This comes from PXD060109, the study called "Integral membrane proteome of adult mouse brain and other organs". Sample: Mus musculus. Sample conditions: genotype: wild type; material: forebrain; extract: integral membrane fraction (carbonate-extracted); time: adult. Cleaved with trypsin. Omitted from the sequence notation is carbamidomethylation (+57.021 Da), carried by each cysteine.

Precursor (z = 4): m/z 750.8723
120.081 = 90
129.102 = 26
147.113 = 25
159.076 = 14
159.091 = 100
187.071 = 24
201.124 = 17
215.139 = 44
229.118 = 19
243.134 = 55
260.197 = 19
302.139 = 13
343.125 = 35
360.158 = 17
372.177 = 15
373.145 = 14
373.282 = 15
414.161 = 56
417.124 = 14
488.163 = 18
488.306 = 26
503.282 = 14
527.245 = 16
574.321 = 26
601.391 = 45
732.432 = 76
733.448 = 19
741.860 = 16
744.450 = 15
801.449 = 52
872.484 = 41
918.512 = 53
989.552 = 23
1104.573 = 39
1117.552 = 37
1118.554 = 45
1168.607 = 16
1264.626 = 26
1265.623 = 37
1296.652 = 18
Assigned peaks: 147.113 is y1 +K, 260.197 is y2 +L, 373.282 is y3 +I, 488.306 is y4 +D, 601.391 is y5 +L, 732.432 is y6 +M, 918.512 is y7 +W, 989.552 is y8 +A, 1104.573 is y9 +D, 243.134 is b2 +LE, 372.177 is b3 +E, 1168.607 is b10, 1296.652 is b11 +Q, 741.860 is b13++ +AD, 129.102 is y1-H2O, 215.139 is a2, 159.076 is int(AS), 187.071 is int(AD), 201.124 is int(SL), 229.118 is int(DI), 360.158 is int(MLD), 417.124 is int(DADD), 120.081 is immonium F, 159.091 is immonium W
Potential peptides:
1. LEEASLLHQFQADADDIDAWMLDILK | 99%
PTMs: none; Elemental formula: C134H206N32O44S; Calculated mass: 2999.4586 Da; Precursor error: +0.5 ppm; Cleavages seen: 14 of 25; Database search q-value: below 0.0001; Protein: Spectrin beta chain, non-erythrocytic 1 (Sptbn1, Q62261); Location: 740-765; Precursor neutral mass: 2999.460 Da; Order taken from the database: L1-E2, A4-F10, A12-D13, A14-I17